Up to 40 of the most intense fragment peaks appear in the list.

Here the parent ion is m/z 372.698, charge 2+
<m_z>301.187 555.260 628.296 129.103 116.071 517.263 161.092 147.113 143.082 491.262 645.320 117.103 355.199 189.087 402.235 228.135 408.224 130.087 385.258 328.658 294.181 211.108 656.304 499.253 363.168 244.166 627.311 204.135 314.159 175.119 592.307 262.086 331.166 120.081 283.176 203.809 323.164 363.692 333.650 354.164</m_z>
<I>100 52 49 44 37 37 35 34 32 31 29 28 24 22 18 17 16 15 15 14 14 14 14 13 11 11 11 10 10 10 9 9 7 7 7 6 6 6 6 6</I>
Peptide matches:
  VQDTPGK 0.99
Molecular formula: C31H53N9O12
Calculated monoisotopic mass: 743.3814 Da
Intensity explained: 50%
Bond coverage: 6 of 6
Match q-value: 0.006
Protein: Titin (TTN, Q8WZ42)
Position in protein: 28975-28981
Annotation:
301.187 y3
628.296 y6-NH3
129.103 y1-H2O
517.263 y5
147.113 y1
645.320 y6
402.235 y4
228.135 b2
130.087 y1-NH3
211.108 b2-NH3
499.253 y5-H2O
627.311 y6-H2O
204.135 y2
314.159 y6-H2O++
283.176 y3-H2O
323.164 y6++
363.692 precursor-H2O++

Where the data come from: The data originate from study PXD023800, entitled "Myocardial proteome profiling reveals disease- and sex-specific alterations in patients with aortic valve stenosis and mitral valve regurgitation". Sample origin: Homo sapiens. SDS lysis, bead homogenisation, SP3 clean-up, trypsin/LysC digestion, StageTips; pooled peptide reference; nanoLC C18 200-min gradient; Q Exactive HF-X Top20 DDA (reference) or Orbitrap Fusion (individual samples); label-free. Proteins were cut into peptides with trypsin. Spectra were acquired by HCD fragmentation.